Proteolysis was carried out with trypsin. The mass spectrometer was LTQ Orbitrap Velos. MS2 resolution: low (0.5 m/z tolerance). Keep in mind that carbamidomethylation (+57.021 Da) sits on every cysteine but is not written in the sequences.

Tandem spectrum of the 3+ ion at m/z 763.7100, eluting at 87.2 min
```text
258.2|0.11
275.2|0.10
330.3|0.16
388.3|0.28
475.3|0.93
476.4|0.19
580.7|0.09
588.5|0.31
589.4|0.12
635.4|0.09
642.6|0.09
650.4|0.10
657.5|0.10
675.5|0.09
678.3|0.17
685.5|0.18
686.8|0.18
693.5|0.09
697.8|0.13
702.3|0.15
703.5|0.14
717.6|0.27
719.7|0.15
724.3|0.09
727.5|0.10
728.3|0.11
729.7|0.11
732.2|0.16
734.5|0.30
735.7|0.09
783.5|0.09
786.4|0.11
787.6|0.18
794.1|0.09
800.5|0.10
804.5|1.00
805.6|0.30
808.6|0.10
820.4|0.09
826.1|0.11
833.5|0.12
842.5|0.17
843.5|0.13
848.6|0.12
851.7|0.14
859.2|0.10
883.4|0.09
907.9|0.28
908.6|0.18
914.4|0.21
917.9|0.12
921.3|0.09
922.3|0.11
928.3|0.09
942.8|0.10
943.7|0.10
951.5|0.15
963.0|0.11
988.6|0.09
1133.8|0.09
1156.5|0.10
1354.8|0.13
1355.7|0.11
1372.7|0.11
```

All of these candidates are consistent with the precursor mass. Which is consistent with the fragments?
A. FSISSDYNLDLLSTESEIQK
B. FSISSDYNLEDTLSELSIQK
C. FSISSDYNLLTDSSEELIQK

B, FSISSDYNLEDTLSELSIQK. For the b and y ions, the match counts are 6 for A, 13 for B and 5 for C.

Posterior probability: 0.99
Peaks accounted for: y2-NH3 at 258.2 | y2 at 275.2 | b3-H2O at 330.3 | y3 at 388.3 | y4 at 475.3 | y4+i at 476.4 | y5 at 588.5 | y5+i at 589.4 | b12^2 at 686.8 | y6 at 717.6 | b13-H2O^2 at 734.5 | b7 at 800.5 | y7 at 804.5 | y7+i at 805.6 | b15-H2O^2 at 842.5 | b15^2 at 851.7 | b16^2 at 907.9 | b8 at 914.4 | y16^2 at 928.3 | b17^2 at 951.5 | y10 at 1133.8 | b10 at 1156.5 | b12 at 1372.7